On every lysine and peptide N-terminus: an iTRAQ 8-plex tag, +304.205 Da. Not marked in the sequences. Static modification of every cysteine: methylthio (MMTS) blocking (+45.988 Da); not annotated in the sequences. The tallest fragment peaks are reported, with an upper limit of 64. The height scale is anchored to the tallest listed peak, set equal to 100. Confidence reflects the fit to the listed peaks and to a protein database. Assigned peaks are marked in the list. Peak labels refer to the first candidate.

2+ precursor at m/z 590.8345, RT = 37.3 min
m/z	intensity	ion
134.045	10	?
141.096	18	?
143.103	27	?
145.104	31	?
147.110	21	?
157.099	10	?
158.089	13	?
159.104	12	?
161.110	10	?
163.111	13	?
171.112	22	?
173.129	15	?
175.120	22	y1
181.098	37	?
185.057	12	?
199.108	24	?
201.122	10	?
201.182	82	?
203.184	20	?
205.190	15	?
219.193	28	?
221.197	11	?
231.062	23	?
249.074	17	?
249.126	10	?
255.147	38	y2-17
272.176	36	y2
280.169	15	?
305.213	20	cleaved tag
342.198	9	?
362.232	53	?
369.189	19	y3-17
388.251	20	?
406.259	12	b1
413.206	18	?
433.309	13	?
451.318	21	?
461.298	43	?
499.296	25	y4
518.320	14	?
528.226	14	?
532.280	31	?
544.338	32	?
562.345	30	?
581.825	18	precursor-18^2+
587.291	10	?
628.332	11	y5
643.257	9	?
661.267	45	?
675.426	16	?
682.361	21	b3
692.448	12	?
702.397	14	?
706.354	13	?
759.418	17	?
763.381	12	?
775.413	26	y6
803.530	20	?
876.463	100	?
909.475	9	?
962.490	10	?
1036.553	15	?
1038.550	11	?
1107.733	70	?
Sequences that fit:
- TFEINPR [confident]
PTMs: only the fixed ones
Calculated monoisotopic mass: 1179.6555 Da
Precursor mass error: -0.9 ppm
Intensity explained: 17%
Measured neutral mass: 1179.654 Da
Order not fixed by the main ion series: I4-N5

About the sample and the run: Organism: Homo sapiens. Recorded for this sample: strain: Calu-3; material: cells. Cleavage enzyme: trypsin. Mass spectrometer used: TripleTOF 5600.